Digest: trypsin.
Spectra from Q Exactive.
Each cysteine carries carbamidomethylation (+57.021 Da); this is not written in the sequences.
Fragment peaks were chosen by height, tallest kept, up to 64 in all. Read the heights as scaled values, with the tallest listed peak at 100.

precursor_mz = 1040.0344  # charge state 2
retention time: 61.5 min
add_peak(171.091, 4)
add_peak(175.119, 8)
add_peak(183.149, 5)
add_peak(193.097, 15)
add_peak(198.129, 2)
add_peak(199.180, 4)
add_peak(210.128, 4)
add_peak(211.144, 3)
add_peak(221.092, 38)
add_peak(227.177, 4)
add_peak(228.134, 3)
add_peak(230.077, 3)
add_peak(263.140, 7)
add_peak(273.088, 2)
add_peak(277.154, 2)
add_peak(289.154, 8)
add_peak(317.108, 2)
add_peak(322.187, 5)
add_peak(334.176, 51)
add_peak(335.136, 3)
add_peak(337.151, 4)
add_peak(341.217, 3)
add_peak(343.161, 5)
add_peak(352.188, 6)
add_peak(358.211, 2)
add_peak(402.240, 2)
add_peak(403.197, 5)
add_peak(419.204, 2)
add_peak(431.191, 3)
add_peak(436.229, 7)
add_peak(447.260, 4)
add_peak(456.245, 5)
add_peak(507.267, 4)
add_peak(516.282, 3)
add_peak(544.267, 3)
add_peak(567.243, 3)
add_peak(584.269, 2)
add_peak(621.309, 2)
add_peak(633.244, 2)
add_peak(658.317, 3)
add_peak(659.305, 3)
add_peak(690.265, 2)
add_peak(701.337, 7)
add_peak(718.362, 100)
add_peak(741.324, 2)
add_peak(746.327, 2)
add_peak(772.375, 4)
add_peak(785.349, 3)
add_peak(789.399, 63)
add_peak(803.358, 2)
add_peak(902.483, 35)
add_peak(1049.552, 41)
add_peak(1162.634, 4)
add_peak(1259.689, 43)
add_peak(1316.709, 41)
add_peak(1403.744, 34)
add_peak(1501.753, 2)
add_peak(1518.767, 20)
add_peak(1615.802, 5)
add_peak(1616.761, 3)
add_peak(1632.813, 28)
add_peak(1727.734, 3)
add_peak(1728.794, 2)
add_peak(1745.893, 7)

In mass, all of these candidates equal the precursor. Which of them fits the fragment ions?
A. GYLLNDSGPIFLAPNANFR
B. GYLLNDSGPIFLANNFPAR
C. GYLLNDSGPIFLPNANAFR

GYLLNDSGPIFLAPNANFR (A). Compare the matched b and y ions: 19 for A, 15 for B and 17 for C.

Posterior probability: 99%
Assigned peaks: 175.12 (y(1)), 183.15 (internal PI-CO), 193.10 (a(2)), 199.18 (internal LL-CO), 211.14 (internal PI), 221.09 (b(2)), 227.18 (internal LL), 228.13 (internal LN), 230.08 (internal ND), 277.15 (internal YL), 317.11 (internal NDS), 322.19 (y(2)), 334.18 (b(3)), 341.22 (internal LLN), 343.16 (internal LND), 358.21 (internal PIF), 419.20 (y(3)-NH3), 436.23 (y(3)), 447.26 (b(4)), 456.25 (internal LLND), 507.27 (y(4)), 621.31 (y(5)), 658.32 (b(6)-H2O), 659.31 (b(6)-NH3), 701.34 (y(6)-NH3), 718.36 (y(6)), 772.38 (y(7)-NH3), 789.40 (y(7)), 803.36 (b(8)-NH3), 902.48 (y(8)), 1049.55 (y(9)), 1162.63 (y(10)), 1259.69 (y(11)), 1316.71 (y(12)), 1403.74 (y(13)), 1501.75 (y(14)-NH3), 1518.77 (y(14)), 1632.81 (y(15)), 1745.89 (y(16))